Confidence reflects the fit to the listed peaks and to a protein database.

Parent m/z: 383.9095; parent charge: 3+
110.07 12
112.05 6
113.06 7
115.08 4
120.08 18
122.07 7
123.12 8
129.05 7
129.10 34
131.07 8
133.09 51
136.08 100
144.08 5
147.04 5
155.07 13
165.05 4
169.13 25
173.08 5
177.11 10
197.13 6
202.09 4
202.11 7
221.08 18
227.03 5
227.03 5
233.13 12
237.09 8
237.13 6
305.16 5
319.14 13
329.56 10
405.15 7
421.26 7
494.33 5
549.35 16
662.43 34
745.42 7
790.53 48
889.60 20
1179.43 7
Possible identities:
  YPVKIKVRF (0.99)
PTMs: none
Molecular formula: C57H92N14O11
Monoisotopic mass: 1148.7070 Da
Bonds covered: 6 of 8
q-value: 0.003
Peak identities: 120.08 = immonium F | 136.08 = immonium Y | 169.13 = internal-PV-CO | 197.13 = internal-PV | 233.13 = a2 | 305.16 = y2-NH3 | 329.56 = y8³⁺ | 421.26 = y3 | 549.35 = y4 | 662.43 = y5 | 790.53 = y6 | 889.60 = y7

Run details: The sample was prepared from Homo sapiens. The sample: material: lung tumor tissue; clinical group: non-small cell lung carcinoma; extract: MHC class I immunoprecipitation (W6/32), eluted peptides. Take into account that no protease digestion was applied to these peptides. Spectrometer: orbitrap.